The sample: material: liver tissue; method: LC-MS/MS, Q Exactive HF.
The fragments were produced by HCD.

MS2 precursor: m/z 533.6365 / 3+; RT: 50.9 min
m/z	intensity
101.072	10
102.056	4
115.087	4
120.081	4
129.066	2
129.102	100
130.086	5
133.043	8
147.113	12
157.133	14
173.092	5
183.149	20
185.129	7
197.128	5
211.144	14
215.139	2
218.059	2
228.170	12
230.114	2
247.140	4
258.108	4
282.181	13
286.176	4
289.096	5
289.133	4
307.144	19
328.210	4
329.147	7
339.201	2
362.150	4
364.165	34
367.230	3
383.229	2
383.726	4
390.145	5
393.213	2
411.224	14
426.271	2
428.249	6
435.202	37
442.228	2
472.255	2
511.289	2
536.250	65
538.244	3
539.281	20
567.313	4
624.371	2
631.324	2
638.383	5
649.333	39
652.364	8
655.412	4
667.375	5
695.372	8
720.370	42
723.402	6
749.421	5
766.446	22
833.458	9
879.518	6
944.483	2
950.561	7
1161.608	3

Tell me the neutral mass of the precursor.
Mass (neutral) 1597.888 Da, computed as (m/z − 1.00728) × 3.

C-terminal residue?
Lysine (K)

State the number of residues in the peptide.
Number of residues: 15.

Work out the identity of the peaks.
{"y(1)": 147.113, "y(2)": 307.144, "y(3)": 364.165, "y(4)": 435.202, "y(5)": 536.250, "y(6)": 649.333, "y(7)": 720.370, "y(8)": 833.458, "b(2)": 228.170, "b(6)": 638.383, "b(7)": 766.446, "b(7)^2": 383.726, "b(9)": 950.561, "y(1)-18": 129.102, "y(1)-17": 130.086, "y(2)-18": 289.133, "y(6)-18": 631.324, "y(9)-17": 944.483, "y(9)-18^2": 472.255, "b(2)-17": 211.144, "b(7)-17": 749.421, "internal-AG": 129.066, "internal-LA-28": 157.133, "internal-TA": 173.092, "internal-LA": 185.129, "internal-IT-18": 197.128, "internal-IT": 215.139, "internal-GC(+57.02)": 218.059, "internal-TAG": 230.114, "internal-EQ": 258.108, "internal-PLA": 282.181, "internal-AIT": 286.176, "internal-AGC(+57.02)": 289.096, "internal-AEQ": 329.147, "internal-TAGC(+57.02)": 390.145, "internal-PLAE": 411.224, "internal-QIAI": 426.271, "internal-LAEQ": 442.228, "internal-PLAEQ": 539.281, "internal-PLAEQI": 652.364, "imm(Q)": 101.072, "imm(E)": 102.056, "imm(C(cam))": 133.043}

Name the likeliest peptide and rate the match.
VKPLAEQIAITAGC(+57.02)K [confident, 99%]

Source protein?
Liver carboxylesterase 1 (CES1, P23141), residues 261 to 275.

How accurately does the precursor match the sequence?
Error +0.9 ppm vs. calculated m/z 533.6360.

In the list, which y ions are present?
y1, y2, y3, y4, y5, y6, y7 and y8.